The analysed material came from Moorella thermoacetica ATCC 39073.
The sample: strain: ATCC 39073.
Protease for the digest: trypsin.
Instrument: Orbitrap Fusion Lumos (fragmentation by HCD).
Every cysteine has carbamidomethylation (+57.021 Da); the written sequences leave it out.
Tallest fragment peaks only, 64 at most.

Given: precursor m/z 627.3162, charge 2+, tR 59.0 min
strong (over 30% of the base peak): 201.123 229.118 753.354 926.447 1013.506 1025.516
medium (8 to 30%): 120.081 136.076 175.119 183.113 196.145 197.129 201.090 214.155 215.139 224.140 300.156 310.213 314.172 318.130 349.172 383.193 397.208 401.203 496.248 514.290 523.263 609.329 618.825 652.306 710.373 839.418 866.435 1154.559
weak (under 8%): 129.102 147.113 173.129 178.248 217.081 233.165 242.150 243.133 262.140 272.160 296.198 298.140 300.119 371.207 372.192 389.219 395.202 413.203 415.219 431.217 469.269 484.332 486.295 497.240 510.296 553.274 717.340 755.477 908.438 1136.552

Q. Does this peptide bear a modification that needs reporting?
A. Nope.

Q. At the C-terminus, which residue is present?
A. K, lysine.

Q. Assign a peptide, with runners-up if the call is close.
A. VEVSETLFSDK
Assignment confidence: very strong

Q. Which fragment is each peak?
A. 147.113 y1 | 262.140 y2 | 349.172 y3 | 609.329 y5 | 710.373 y6 | 839.418 y7 | 926.447 y8 | 1025.516 y9 | 1154.559 y10 | 229.118 b2 | 415.219 b4 | 129.102 y1-H2O | 908.438 y8-H2O | 1136.552 y10-H2O | 397.208 b4-H2O | 201.123 a2 | 197.129 internal TL-H2O | 215.139 internal TL | 217.081 internal SE | 300.119 internal SET-H2O | 318.130 internal SET | 431.217 internal SETL | 120.081 Imm-F
Probably co-isolated: QLFLTEQGYR, 2+, precursor 627.83. Ions: 175.119 y1 | 242.150 b2 | 389.219 b3 | 395.202 y3 | 523.263 y4 | 652.306 y5 | 753.354 y6 | 866.435 y7 | 1013.506 y8